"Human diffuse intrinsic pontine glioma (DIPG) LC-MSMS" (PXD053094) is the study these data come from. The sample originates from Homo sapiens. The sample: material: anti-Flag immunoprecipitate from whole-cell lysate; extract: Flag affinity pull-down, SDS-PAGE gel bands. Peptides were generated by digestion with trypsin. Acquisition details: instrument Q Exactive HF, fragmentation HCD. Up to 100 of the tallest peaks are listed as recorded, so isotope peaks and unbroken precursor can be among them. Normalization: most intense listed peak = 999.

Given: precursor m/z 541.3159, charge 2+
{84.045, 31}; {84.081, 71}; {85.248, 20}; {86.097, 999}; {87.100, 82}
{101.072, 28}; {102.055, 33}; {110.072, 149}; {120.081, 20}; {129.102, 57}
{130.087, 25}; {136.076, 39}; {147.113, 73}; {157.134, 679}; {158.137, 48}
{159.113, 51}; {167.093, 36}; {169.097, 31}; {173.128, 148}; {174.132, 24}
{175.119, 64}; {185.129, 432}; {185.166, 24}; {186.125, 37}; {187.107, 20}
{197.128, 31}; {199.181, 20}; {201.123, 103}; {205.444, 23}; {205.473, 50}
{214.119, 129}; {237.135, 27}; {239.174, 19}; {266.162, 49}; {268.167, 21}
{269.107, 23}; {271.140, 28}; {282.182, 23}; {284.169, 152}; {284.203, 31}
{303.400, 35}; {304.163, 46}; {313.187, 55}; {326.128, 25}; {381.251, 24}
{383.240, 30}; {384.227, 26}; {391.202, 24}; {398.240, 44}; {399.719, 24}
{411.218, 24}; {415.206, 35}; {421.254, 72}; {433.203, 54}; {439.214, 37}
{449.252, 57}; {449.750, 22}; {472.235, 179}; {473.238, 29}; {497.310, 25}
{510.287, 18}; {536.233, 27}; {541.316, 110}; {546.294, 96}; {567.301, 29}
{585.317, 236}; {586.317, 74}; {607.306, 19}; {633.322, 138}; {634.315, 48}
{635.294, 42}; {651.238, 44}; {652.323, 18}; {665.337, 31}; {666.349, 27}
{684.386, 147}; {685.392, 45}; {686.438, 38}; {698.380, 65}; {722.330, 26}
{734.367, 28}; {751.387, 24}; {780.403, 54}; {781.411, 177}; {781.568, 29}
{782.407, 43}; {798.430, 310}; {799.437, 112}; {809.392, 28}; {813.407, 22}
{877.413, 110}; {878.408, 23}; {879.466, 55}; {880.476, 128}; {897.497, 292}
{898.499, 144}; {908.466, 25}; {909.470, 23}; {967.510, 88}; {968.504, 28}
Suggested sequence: AIVNVIGMHK
Assignment confidence: 99%
Other candidates: -
PTMs: none
Elemental formula: C48H84N14O12S
Theoretical neutral mass: 1080.6114 Da
Cleavages seen: 7 of 9
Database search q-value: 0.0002
From protein: Splicing factor 3B subunit 1 (SF3B1, O75533)
Observed mass: 1080.617 Da
Order not shown by the fragments: A1-I2, G7-M8
Peaks accounted for: 86.097 -> immonium L/I, 157.134 -> a2, 185.129 -> b2, 798.430 -> y7, 897.497 -> y8, 585.317 -> y5, 472.235 -> y4, 781.411 -> y7-NH3, 284.169 -> y2, 110.072 -> immonium H, 684.386 -> y6, 898.499 -> y8 isotope, 214.119 -> int. VN, 880.476 -> y8-NH3, 799.437 -> y7 isotope, 541.316 -> precursor 2+, 87.100 -> immonium L/I isotope, 586.317 -> y5 isotope, 147.113 -> y1, 84.081 -> immonium K-NH3, 129.102 -> y1-H2O, 449.252 -> y8 2+, 313.187 -> int. VNV, 266.162 -> y2-H2O, 158.137 -> a2 isotope, 685.392 -> y6 isotope, 398.240 -> b4, 782.407 -> y7-NH3 isotope, 439.214 -> int. IGMH, 186.125 -> int. VN-CO, 473.238 -> y4 isotope, 384.227 -> int. NVIG, 497.310 -> b5, 326.128 -> int. GMH, 130.087 -> y1-NH3, 391.202 -> y7-NH3 2+, 399.719 -> y7 2+, 269.107 -> int. MH, 449.750 -> y8 2+ isotope